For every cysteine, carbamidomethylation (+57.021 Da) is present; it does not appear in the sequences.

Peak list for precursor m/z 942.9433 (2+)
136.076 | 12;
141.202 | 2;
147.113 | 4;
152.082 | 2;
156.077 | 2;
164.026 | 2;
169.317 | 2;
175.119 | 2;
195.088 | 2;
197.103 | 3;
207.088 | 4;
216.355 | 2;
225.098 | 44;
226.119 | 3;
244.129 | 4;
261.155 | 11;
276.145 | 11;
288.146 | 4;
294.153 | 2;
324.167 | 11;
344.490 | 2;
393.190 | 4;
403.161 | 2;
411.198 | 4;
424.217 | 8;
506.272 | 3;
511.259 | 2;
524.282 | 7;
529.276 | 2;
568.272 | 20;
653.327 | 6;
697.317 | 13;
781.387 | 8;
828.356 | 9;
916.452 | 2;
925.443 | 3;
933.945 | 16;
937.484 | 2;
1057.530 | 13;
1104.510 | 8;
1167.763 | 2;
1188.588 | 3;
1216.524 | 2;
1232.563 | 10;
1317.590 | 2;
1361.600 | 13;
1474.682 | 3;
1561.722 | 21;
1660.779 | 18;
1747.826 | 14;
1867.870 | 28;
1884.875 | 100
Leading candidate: HSVSLEQYLMEGSYNK (confident, 99%)
PTMs: none; Intensity explained: 83%; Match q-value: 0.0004; Measured neutral mass: 1883.872 Da; Stretches of unproven order: Y8-L9
Peak identities: immonium Y (136.076) | y1 (147.113) | a2 (197.103) | b2-18 (207.088) | b2 (225.098) | y2-17 (244.129) | y2 (261.155) | b3 (324.167) | b4-18 (393.190) | b4 (411.198) | y3 (424.217) | b5-18 (506.272) | y4 (511.259) | b5 (524.282) | b9^2+ (529.276) | y5 (568.272) | b6 (653.327) | y6 (697.317) | b7 (781.387) | y7 (828.356) | precursor-18^2+ (933.945) | b9 (1057.530) | y9 (1104.510) | b10 (1188.588) | y10 (1232.563) | y11 (1361.600) | y12 (1474.682) | y13 (1561.722) | y14 (1660.779) | y15 (1747.826) | precursor (1884.875)

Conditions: The sample is from Nematostella vectensis. Protein cleavage by trypsin. What were the spectra measured on? Q Exactive. The software merged each recognised isotope cluster into one peak at charge 1.